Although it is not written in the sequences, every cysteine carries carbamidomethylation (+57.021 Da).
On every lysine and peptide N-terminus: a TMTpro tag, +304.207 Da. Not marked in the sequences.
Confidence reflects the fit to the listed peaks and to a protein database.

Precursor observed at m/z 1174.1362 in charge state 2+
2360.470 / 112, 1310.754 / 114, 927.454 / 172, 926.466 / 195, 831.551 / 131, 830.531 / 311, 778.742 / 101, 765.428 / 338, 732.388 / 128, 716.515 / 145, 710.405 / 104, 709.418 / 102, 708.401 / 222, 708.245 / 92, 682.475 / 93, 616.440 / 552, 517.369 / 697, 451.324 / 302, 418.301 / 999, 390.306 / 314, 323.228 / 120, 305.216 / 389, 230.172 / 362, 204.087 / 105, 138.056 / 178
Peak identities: intact tag 305.216, a_1 390.306, b_1 418.301, y_1 451.324, b_2 517.369, b_3 616.440, y_3 708.401, y_4 765.428, b_5 830.531
Peptide candidates:
- LVVVDFSATWCGPCK, 99%
Error: +9.2 ppm
Matched intensity: 65%
Backbone bonds with an ion: 7 of 14
Observed mass: 2346.258 Da

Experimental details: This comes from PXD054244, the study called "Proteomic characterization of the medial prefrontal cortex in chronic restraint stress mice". The origin of the sample is Mus musculus. Recorded for this sample: material: medial prefrontal cortex. Digestion of the proteins employed trypsin. MS instrument: Orbitrap Fusion Lumos.